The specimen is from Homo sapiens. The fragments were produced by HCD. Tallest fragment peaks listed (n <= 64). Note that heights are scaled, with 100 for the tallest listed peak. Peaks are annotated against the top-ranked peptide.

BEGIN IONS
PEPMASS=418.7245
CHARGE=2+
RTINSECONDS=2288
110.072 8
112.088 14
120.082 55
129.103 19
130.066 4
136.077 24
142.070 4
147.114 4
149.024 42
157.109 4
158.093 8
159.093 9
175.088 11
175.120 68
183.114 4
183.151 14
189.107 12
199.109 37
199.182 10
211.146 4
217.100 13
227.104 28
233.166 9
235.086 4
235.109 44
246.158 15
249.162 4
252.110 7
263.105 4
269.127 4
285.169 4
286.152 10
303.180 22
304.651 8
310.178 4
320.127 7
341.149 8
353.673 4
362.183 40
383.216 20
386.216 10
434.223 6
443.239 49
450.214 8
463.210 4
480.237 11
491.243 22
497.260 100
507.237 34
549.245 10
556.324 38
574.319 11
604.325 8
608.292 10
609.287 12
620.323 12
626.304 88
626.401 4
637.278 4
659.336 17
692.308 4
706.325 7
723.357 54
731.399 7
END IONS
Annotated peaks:
497.260,y4
626.304,y5
175.120,y1
723.357,y6
362.183,y6++
199.109,int. PE-CO
227.104,int. PE
383.216,y3
246.158,y2
183.151,a2
112.088,R-NH3 immonium
480.237,y4-NH3
549.245,int. PENHA
608.292,y5-H2O
158.093,y1-NH3
110.072,H immonium
304.651,y5-H2O++
341.149,int. PEN
706.325,y6-NH3
252.110,int. NH
211.146,b2
157.109,y1-H2O
353.673,y6-NH3++
ID: LPENHAR
Confidence: 99%
Chemical formula: C35H57N13O11
Mass error: +5.3 ppm
Share of listed intensity explained: 50%
Backbone bonds with an ion: 6 of 6
Order not shown by the fragments: none